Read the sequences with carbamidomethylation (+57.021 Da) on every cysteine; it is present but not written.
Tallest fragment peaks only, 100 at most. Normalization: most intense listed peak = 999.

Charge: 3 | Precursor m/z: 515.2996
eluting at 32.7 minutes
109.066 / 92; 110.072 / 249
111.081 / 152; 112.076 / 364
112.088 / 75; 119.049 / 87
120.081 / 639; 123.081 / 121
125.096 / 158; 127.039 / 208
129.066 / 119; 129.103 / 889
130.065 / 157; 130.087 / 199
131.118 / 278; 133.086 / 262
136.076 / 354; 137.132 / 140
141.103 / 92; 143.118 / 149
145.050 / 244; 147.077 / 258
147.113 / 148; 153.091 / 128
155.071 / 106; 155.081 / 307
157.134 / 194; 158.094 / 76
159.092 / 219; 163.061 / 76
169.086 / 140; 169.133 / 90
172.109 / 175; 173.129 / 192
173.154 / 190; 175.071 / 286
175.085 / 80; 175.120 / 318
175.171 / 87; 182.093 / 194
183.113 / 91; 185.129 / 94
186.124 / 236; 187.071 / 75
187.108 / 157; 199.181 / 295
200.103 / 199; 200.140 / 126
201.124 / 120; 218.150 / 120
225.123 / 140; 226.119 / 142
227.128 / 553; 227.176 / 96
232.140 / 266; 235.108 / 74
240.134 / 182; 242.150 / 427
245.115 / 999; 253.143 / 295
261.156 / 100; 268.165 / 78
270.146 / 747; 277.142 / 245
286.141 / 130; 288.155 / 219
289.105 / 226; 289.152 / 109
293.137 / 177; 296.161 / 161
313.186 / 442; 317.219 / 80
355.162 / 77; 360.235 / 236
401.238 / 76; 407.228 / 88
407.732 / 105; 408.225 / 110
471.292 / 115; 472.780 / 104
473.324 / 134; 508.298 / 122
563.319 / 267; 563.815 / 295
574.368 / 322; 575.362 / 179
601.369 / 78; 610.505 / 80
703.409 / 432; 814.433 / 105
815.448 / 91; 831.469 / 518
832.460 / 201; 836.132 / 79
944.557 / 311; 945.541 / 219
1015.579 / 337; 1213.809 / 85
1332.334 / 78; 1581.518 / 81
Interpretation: SSLLQALQETIKGR
Estimated probability: 99%
Modifications: none
Precursor error: +2.6 ppm
Organism: Nitrospira moscoviensis
Residues whose order the peaks leave open: none
Assignments: y1 +R at 175.120, y2 +G at 232.140, y3 +K at 360.235, y4 +I at 473.324, y5 +T at 574.368, y6 +E at 703.409, y7 +Q at 831.469, y8 +L at 944.557, y8++ at 472.780, y9++ +A at 508.298, b2 +SS at 175.071, b3 +L at 288.155, b4 +L at 401.238, y1-NH3 at 158.094, y3-NH3++ at 172.109, y7-H2O++ at 407.228, y10-H2O++ at 563.319, y10-NH3++ at 563.815, b3-H2O at 270.146, a2 at 147.077, int LQA at 313.186, R-NH3 immonium at 112.088

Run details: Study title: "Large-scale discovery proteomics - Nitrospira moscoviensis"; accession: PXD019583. This one is from Nitrospira moscoviensis. Experimental condition: strain: M-1; genome: NZ_CP011801.1; material: cells; medium: NOB mineral salts medium with nitrite; setting: membrane bioreactor, steady state; extract: membrane protein fraction (DDM solubilised). Protease for the digest: trypsin. These spectra were measured on Q Exactive.